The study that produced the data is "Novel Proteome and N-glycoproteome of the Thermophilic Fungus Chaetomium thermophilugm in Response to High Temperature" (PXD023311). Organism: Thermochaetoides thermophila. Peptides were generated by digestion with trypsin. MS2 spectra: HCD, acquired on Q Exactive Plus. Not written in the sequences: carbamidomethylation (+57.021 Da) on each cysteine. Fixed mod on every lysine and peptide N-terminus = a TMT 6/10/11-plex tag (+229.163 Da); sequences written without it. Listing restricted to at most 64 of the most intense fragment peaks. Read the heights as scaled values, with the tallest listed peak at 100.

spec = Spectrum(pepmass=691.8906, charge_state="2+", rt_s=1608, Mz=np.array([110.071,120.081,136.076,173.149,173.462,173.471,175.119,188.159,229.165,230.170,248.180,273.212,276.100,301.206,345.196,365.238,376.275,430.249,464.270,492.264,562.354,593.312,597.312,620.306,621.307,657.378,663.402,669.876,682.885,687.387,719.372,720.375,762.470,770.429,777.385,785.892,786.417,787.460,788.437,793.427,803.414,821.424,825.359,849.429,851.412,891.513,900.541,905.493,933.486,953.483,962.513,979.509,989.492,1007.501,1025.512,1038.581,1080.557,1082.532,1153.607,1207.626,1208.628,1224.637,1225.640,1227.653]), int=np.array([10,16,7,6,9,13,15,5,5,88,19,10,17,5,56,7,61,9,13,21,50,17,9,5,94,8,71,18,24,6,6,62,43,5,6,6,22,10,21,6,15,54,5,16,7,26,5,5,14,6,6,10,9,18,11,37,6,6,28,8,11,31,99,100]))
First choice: DFEVTWK
Confidence: 99%
Modified residues: only the fixed ones; Precursor mass error: +1.4 ppm; Share of listed intensity explained: 56%; Bond coverage: 6 of 6; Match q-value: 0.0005; From protein: Uncharacterized protein (CTHT_0035800, G0S715); Location: 200-206; Species: Chaetomium thermophilum; Measured neutral mass: 1381.767 Da; Order taken from the database: none
Ion assignments:
- 376.275: y1 +K
- 562.354: y2 +W
- 663.402: y3 +T
- 762.470: y4 +V
- 891.513: y5 +E
- 1038.581: y6 +F
- 345.196: b1 +D
- 492.264: b2 +F
- 621.307: b3 +E
- 720.375: b4 +V
- 821.424: b5 +T
- 1007.501: b6 +W
- 803.414: b5-H2O
- 989.492: b6-H2O
- 464.270: a2
- 593.312: a3
- 793.427: a5
- 979.509: a6
- 682.885: prec-H2O++
- 120.081: F immonium
- 230.170: cleaved tag